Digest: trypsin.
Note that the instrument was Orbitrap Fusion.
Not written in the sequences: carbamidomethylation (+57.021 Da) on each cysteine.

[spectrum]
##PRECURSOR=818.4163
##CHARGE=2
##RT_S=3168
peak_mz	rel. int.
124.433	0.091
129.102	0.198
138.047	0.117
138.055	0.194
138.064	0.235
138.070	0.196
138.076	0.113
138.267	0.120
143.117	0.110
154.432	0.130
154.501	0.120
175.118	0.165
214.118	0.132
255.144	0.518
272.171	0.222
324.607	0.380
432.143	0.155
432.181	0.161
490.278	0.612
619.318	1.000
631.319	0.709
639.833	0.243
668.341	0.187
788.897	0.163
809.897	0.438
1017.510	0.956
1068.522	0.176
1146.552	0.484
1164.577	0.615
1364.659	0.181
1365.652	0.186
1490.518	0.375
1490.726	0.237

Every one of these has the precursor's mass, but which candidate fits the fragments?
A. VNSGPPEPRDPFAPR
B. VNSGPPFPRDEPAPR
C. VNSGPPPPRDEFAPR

Which one? C, VNSGPPPPRDEFAPR.

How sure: confident
Fragment annotation: 619.318 -> y5, 1017.510 -> b10, 631.319 -> b7-18, 1164.577 -> y10-17, 490.278 -> y4, 255.144 -> y2-17, 1146.552 -> b11, 809.897 -> precursor-17(2+), 639.833 -> y11(2+), 272.171 -> y2, 668.341 -> y12(2+), 1365.652 -> b13 isotope, 1364.659 -> b13, 175.118 -> y1, 214.118 -> b2